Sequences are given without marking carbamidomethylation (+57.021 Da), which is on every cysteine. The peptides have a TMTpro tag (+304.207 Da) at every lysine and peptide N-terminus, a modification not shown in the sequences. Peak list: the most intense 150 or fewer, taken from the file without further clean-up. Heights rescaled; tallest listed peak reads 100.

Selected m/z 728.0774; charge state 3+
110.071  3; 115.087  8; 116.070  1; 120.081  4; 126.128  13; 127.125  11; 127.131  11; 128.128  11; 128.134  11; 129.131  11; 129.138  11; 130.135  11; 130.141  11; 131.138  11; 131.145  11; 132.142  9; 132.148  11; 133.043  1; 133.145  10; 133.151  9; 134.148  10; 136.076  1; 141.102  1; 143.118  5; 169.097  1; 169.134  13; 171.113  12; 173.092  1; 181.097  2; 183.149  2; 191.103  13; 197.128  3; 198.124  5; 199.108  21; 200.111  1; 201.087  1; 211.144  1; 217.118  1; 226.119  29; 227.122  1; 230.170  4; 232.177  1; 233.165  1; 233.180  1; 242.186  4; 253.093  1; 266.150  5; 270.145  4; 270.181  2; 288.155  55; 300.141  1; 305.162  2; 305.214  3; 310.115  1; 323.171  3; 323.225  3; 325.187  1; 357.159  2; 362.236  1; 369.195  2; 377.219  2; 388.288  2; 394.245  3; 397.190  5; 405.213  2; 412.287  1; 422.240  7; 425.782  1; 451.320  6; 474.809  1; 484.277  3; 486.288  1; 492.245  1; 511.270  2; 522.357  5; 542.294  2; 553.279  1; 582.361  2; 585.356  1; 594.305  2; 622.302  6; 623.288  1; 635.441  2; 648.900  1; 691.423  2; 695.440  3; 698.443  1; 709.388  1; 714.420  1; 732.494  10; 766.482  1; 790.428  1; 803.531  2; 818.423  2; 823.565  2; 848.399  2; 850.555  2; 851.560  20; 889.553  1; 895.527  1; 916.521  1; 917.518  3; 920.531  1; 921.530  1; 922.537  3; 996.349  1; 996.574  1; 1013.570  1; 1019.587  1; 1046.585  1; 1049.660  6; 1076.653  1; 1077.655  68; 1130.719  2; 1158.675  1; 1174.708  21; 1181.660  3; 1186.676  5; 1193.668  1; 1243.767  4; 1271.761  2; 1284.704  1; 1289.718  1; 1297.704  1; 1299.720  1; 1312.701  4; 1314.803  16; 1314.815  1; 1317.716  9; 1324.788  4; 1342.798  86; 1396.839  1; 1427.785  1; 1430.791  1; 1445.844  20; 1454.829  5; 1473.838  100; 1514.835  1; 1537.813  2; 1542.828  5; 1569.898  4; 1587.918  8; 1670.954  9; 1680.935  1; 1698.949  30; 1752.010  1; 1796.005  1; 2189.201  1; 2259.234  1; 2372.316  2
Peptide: GGKPEPPAMPQPVPTA
Confidence in the match: high, 99%
Other possibilities: none in contention
Mods: only the fixed ones | Calculated mass: 2181.2113 Da | Mass error: -0.4 ppm | Cleavages seen: 12 of 15 | Order not shown by the fragments: G2-K3, P10-Q11, T15-A16
Identified fragments: 126.128 (reporter); 127.125 (reporter); 127.131 (reporter); 128.128 (reporter); 128.134 (reporter); 129.131 (reporter); 129.138 (reporter); 130.135 (reporter); 130.141 (reporter); 131.138 (reporter); 131.145 (reporter); 132.142 (reporter); 132.148 (reporter); 133.145 (reporter); 133.151 (reporter); 134.148 (reporter); 141.102 (internal PA-CO); 169.097 (internal PA); 169.134 (internal PV-CO); 171.113 (internal PT-CO); 173.092 (y2-H2O); 181.097 (internal PT-H2O); 191.103 (y2); 197.128 (internal PV); 198.124 (internal PQ-CO); 199.108 (internal PT); 200.111 (internal PT iso1); 226.119 (internal PQ); 227.122 (internal PQ iso1); 266.150 (internal PPA); 270.145 (y3-H2O); 288.155 (y3); 305.214 (intact tag); 323.171 (internal PQP); 325.187 (internal QPV); 357.159 (internal MPQ); 362.236 (b1); 397.190 (internal PPAM); 422.240 (internal PQPV); 474.809 (b4++); 484.277 (y5); 492.245 (internal PEPPA); 622.302 (internal PPAMPQ); 623.288 (internal PEPPAM); 709.388 (y7); 823.565 (a3); 851.560 (b3); 996.574 (b14++); 1049.660 (a5); 1077.655 (b5); 1174.708 (b6); 1243.767 (a7); 1271.761 (b7); 1314.803 (a8); 1324.788 (b8-H2O); 1342.798 (b8); 1445.844 (a9); 1473.838 (b9); 1670.954 (a11); 1680.935 (b11-H2O); 1698.949 (b11); 1796.005 (b12)

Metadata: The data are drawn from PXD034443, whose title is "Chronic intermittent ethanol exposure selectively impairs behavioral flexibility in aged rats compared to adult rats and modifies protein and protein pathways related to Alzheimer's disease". Taxon: Rattus norvegicus. Experimental condition: material: hippocampus; time: young adult (8 weeks old at start); tmt mix: ethanol gavage and water gavage rats; fraction: 5. Proteins were proteolysed with trypsin. The data come from Q Exactive HF.